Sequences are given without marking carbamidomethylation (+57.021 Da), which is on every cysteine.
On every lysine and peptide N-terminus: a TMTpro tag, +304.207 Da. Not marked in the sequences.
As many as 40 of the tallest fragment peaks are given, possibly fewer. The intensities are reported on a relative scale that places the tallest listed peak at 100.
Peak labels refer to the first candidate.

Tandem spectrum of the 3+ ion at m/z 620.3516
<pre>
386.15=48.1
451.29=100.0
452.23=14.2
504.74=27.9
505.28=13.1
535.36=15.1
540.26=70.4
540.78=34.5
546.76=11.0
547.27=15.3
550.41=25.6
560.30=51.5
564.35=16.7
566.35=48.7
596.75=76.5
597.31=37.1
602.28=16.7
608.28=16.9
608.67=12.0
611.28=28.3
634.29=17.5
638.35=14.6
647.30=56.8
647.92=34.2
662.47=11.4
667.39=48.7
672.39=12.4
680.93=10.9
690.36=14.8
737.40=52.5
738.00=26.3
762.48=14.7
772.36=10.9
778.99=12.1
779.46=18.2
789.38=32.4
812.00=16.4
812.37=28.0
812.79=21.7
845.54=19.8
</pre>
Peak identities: 451.29 -> y1 +K; 566.35 -> y2 +D; 667.39 -> y3 +T; 611.28 -> y9^2+; 638.35 -> b3 +FDA; 504.74 -> b7^2+; 540.26 -> b8^2+ +A; 596.75 -> b9^2+ +L; 762.48 -> y4-H2O; 647.30 -> b10^2+ or y10^2+
Ranking:
* FDAGIEAALTDK (0.99)
Mods: only the fixed ones | Mass error: -0.2 ppm | From protein: Xaa-Pro aminopeptidase (KY5_3975, A0A291QC02) | Protein's organism: Streptomyces formicae | Cleavage: one end was not made by the enzyme

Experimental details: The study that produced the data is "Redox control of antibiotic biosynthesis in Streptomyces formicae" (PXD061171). The sample is from Streptomyces formicae. The study examines how the formicamycin biosynthetic gene cluster in Streptomyces formicae is regulated by its pathway-specific regulators, including the redox-sensitive MarR-family repressor ForJ. Whole-cell proteomics compared wild type with a forJ deletion mutant grown on solid medium, using TMT16plex multiplexing with high-pH reversed-phase fractionation. Recorded for this sample: material: whole-cell biomass; medium: SFM agar; time: 5 days growth. The proteins underwent trypsin digestion. Data were collected with CID fragmentation on Orbitrap Eclipse. Fragment m/z values are accurate only to about 0.5.